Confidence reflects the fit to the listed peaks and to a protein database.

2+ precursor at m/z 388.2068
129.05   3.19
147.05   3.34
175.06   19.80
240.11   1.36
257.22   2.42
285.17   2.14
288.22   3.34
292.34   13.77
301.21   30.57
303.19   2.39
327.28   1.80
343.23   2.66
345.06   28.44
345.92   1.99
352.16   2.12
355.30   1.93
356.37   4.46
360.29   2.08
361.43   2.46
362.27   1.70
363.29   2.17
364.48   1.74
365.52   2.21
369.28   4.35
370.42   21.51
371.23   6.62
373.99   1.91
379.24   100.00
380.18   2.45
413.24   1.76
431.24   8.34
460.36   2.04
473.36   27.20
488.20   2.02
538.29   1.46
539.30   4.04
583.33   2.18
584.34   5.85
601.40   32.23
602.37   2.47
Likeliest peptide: SSQQGIR, near certain, 99%
Modified residues: none
Elemental formula: C30H54N12O12
Theoretical neutral mass: 774.3984 Da
Precursor mass error: +0.8 ppm
Matched intensity: 72%
Bonds covered: 5 of 6
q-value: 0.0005
Protein: Maltose phosphorylase/glycosyl hydrolase/vacuolar acid trehalase (mapA, Q185X8)
Measured neutral mass: 774.399 Da
Order not fixed by the main ion series: I6-R7
Peak assignments: 147.05 is a2; 175.06 is y1 or b2; 285.17 is b3-H2O; 288.22 is y2; 301.21 is y5^2+; 303.19 is b3; 345.06 is y6^2+; 379.24 is prec-H2O^2+; 413.24 is b4-H2O; 431.24 is b4; 473.36 is y4; 488.20 is b5; 601.40 is y5; 602.37 is y5 M+1

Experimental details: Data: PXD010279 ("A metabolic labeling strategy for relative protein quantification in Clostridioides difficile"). The biological source of the sample is Clostridioides difficile 630. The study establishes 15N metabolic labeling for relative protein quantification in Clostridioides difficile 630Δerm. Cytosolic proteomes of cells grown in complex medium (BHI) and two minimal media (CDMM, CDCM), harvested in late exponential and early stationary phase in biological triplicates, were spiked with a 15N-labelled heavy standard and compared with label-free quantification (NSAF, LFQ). Sample details: strain: 630Δerm; material: cells; extract: cytosolic protein fraction; medium: brain heart infusion (BHI) complex medium; time: late exponential phase; internal standard: 15N-labelled cells grown on 15N-CDCM. The protease used was trypsin. How were the spectra acquired? On LTQ Orbitrap Velos, using CID. Fragment masses are of low resolution, good to about 0.5 m/z.